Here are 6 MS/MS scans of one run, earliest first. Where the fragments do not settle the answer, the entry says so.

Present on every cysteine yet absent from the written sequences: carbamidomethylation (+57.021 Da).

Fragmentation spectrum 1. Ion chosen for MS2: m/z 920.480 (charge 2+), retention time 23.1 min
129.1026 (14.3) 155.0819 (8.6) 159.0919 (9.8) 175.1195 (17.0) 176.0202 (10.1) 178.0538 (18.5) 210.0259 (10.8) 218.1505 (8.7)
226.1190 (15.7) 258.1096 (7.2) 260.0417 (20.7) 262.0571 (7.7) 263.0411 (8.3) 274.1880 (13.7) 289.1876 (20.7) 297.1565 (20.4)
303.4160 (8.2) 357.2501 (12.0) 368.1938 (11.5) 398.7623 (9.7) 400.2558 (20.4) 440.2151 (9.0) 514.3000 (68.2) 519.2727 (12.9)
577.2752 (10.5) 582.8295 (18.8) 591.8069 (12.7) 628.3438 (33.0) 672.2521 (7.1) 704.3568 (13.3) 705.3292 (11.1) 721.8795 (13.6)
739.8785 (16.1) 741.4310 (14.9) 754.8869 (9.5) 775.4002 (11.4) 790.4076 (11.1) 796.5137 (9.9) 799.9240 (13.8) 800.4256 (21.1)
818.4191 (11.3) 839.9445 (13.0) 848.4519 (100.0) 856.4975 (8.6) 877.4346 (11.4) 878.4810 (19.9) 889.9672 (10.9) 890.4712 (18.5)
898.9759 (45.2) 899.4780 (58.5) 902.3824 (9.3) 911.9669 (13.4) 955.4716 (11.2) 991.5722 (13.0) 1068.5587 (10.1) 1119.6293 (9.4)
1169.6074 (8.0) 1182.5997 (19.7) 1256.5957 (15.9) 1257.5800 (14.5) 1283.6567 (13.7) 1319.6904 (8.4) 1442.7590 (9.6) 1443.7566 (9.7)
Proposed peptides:
* (+43.01)-TPGVGEHQLHINPQAAK (0.90)
PTMs: carbamylation on the N-terminus | Order not shown by the fragments: G3-V4, G5-H7, P13-Q14, A16-K17
Ion assignments: 848.45: y16²⁺, 514.30: y5, 628.34: y6, 800.43: y15²⁺ 13C, 289.19: y3, 297.16: int(PQA), 878.48: y8, 741.43: y7, 129.10: y1-H2O, 799.92: y15²⁺, 721.88: y13²⁺, 911.97: parent-NH3²⁺, 839.94: y16-NH3²⁺, 991.57: y9, 368.19: int(PQAA), 577.28: int(PGVGEH), 1443.76: y13 13C, 1442.76: y13, 1119.63: y10, 440.22: int(PGVGE), 218.15: y2

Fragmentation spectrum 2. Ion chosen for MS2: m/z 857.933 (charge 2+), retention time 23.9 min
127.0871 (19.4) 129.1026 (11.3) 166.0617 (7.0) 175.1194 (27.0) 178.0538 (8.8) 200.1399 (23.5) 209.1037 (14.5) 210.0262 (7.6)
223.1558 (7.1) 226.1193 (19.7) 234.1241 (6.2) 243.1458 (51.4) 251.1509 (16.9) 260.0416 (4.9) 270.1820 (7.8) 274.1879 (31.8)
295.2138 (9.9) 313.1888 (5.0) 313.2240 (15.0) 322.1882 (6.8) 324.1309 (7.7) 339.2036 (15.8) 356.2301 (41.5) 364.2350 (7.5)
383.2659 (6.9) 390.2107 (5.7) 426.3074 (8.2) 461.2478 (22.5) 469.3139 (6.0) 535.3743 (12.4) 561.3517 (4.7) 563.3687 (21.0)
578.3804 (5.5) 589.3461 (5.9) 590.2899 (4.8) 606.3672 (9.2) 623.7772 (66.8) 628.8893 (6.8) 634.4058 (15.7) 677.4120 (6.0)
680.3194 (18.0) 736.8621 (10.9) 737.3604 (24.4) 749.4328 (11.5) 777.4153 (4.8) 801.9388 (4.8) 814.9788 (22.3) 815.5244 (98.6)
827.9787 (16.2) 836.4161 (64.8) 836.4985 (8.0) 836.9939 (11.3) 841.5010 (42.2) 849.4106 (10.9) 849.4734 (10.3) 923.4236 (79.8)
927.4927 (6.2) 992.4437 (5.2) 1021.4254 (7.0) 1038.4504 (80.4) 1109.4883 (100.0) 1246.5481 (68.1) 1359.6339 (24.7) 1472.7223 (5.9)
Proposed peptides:
* AK(+43.01)IIHADGEFEASQR (0.75)
* (+43.01)-AKIIHADGEFEASQR (0.15)
The peaks do not settle the modification site.
Ion assignments, assuming the first: 1109.49: y10, 1038.45: y9, 923.42: y8, 1246.55: y11, 623.78: y11²⁺, 243.15: b2, 356.23: b3, 175.12: y1, 1359.63: y12, 737.36: y6, 461.25: y4, 226.12: b2-NH3, 680.32: y12²⁺, 251.15: int(IH), 339.20: b3-NH3, 209.10: int(HA), 849.41: parent-NH3²⁺, 736.86: y13²⁺, 324.13: int(HAD), 364.24: int(IIH), 223.16: int(IH-CO), 1021.43: y9-NH3, 322.19: int(IHA), 469.31: b4, 677.41: b6, 589.35: b5-NH3, 1472.72: y13, 390.21: y3, 590.29: y5

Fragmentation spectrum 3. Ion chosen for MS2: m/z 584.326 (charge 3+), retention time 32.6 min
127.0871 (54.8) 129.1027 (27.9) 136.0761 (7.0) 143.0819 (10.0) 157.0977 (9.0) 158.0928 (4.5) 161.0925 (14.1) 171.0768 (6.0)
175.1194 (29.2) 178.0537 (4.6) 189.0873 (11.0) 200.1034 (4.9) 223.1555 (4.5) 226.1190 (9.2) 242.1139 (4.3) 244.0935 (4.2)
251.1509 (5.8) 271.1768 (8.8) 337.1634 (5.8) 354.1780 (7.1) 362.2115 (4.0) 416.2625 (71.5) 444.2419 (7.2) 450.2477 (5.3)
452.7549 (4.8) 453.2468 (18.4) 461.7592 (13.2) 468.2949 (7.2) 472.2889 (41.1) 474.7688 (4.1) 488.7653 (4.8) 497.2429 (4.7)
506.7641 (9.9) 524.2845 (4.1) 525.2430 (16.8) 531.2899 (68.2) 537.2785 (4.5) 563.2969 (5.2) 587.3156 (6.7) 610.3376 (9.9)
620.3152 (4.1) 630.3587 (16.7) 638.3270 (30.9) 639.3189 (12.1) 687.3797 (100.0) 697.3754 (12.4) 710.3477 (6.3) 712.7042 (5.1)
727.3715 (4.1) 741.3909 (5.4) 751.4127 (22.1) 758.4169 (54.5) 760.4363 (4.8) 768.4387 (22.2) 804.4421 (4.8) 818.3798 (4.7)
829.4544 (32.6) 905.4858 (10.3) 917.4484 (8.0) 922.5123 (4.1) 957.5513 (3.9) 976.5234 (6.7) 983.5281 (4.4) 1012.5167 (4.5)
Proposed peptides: no confident match

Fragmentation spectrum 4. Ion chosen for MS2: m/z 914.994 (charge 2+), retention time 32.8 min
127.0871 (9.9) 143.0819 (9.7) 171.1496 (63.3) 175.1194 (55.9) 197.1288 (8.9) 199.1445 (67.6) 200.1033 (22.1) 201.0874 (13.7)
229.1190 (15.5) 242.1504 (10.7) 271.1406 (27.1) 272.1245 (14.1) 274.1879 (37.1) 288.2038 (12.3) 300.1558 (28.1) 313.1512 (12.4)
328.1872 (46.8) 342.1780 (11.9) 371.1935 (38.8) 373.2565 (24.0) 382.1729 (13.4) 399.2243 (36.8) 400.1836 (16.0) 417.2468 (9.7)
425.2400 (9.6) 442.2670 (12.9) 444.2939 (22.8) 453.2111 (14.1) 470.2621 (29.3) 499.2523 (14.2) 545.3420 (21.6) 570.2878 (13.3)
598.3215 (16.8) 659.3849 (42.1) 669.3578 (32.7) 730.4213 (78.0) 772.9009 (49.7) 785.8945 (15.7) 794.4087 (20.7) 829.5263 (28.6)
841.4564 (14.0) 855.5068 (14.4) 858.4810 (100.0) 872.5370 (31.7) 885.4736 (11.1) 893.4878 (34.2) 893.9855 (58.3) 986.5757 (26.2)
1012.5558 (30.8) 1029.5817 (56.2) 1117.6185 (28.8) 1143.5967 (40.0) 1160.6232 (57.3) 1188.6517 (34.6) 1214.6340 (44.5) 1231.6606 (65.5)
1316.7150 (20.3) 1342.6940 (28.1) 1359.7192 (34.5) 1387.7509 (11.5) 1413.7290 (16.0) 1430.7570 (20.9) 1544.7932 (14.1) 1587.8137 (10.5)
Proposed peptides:
* VVEAAQAMK(+43.01)QANTAVVR (0.90)
PTMs: carbamylation on K9 | Order not shown by the fragments: none
Ion assignments: 858.48: y8, 730.42: y7, 199.14: b2, 1231.66: y11, 171.15: a2, 1160.62: y10, 1029.58: y9, 175.12: y1, 328.19: b3, 1214.63: y11-NH3, 659.38: y6, 1143.60: y10-NH3, 371.19: int(VEAA), 274.19: y2, 399.22: b4, 1359.72: y12, 669.36: b7, 1012.56: y9-NH3, 470.26: b5, 1342.69: y12-NH3, 300.16: int(VEA), 271.14: int(AAQ), 373.26: y3, 444.29: y4, 200.10: int(AQ), 545.34: y5, 1430.76: y13, 598.32: b6, 1413.73: y13-NH3, 400.18: int(EAAQ), 229.12: int(VE), 272.12: int(EAA), 841.46: y8-NH3, 201.09: int(EA), 442.27: a5, 342.18: int(AAQA), 143.08: int(AA)

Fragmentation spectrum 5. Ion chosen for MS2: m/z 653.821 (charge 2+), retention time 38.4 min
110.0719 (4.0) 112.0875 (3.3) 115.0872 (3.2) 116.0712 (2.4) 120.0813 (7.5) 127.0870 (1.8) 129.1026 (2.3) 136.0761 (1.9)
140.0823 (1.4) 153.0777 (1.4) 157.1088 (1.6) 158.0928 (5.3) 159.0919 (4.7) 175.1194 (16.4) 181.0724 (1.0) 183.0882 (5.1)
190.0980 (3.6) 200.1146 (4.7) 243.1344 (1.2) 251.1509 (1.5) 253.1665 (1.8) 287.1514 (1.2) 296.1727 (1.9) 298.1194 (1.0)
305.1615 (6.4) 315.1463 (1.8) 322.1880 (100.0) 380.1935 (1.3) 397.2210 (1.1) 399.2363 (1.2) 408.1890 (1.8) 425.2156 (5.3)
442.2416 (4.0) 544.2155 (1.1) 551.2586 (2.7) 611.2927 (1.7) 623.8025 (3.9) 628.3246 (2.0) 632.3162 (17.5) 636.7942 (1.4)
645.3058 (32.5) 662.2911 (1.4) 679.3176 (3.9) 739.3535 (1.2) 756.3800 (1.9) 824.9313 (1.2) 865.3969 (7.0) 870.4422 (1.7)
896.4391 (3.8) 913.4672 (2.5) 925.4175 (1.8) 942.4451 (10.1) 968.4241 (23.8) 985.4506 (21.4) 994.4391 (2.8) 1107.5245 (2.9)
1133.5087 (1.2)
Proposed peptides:
* (+43.01)-RLEWQNDFR (0.90)
PTMs: carbamylation on the N-terminus | Order not shown by the fragments: N6-D7
Ion assignments: 322.19: y2, 645.31: parent-NH3²⁺, 968.42: b7-NH3, 985.45: b7, 175.12: y1, 120.08: imm F, 865.40: y6, 305.16: y2-NH3, 425.22: b3-NH3, 158.09: y1-NH3, 200.11: b1, 159.09: imm W, 442.24: b3, 679.32: y5, 112.09: imm R-NH3, 1107.52: y8, 994.44: y7, 551.26: y4, 628.32: b4, 296.17: b2-NH3, 756.38: b5, 315.15: int(WQ), 611.29: b4-NH3, 157.11: y1-H2O, 662.29: y5-NH3, 739.35: b5-NH3, 243.13: int(LE), 287.15: int(WQ-CO), 544.22: int(WQND)

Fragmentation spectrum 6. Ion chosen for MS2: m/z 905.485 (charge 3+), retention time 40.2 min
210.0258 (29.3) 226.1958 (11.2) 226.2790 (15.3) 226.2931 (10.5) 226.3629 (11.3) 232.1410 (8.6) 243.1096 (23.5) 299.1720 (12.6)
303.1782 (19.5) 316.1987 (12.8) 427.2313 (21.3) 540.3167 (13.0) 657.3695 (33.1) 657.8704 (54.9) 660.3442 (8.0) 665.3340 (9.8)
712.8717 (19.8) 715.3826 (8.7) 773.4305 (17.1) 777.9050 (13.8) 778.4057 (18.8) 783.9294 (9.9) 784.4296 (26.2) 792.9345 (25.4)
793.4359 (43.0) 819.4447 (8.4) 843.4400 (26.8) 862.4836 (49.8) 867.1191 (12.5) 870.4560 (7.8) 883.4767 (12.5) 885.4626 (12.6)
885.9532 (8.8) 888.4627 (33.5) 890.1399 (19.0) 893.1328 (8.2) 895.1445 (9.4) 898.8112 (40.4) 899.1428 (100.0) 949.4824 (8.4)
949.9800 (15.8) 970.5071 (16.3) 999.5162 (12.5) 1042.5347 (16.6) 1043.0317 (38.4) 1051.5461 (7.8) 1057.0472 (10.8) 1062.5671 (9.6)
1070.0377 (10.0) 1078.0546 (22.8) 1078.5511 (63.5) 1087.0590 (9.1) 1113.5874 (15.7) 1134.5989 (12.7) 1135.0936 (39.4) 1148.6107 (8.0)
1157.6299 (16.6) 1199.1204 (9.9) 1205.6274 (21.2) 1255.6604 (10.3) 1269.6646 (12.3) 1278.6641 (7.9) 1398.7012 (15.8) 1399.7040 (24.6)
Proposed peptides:
* LANQLASVQ(+0.98)SDRDRLAAELATANQR as its M+2 isotope (0.70)
* LANQLASVQSDRDRLAAELATANQR as its M+3 isotope (0.15)
Deamidation and a 13C precursor both add about 1 Da.
Ion assignments, assuming the first: 899.14: parent-NH3³⁺, 1078.55: y20-NH3²⁺, 657.87: y12²⁺ 13C, 793.44: y14²⁺ 13C, 898.81: parent-H2O³⁺, 1135.09: y21-NH3²⁺, 1043.03: y19-NH3²⁺, 657.37: y12²⁺, 843.44: y23³⁺, 784.43: y14-NH3²⁺, 792.93: y14²⁺, 1399.70: b13, 243.11: int(NQ), 1078.05: y20-H2O²⁺, 427.23: b4, 1205.63: b23²⁺, 303.18: y2, 778.41: b14²⁺, 773.43: y7, 1042.53: y19-H2O²⁺, 1157.63: y11, 970.51: b18²⁺, 949.98: y17-NH3²⁺, 540.32: b5, 1134.60: y21-H2O²⁺, 885.46: y16-NH3²⁺, 299.17: b3, 999.52: y18-NH3²⁺, 867.12: y24³⁺, 1269.66: b24²⁺, 1255.66: y23-H2O²⁺, 1199.12: y22-NH3²⁺, 783.93: y14-H2O²⁺, 1062.57: b20²⁺, 1087.06: y20²⁺, 949.48: y17-H2O²⁺, 1148.61: b22²⁺, 660.34: y6, 1051.55: y19²⁺, 870.46: b16²⁺

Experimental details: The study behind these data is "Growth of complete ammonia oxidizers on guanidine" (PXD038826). The sample is from Candidatus Nitrospira inopinata. Cells lysed in urea/thiourea, reduced with DTT, alkylated with iodoacetamide, trypsin digested, desalted on C18 ZipTips; nanoLC-MS on Q Exactive HF, Orbitrap MS 350-1550 m/z at 120,000 resolution. Digest: trypsin. The fragmentation method was HCD, and the measurements were made on Q Exactive HF.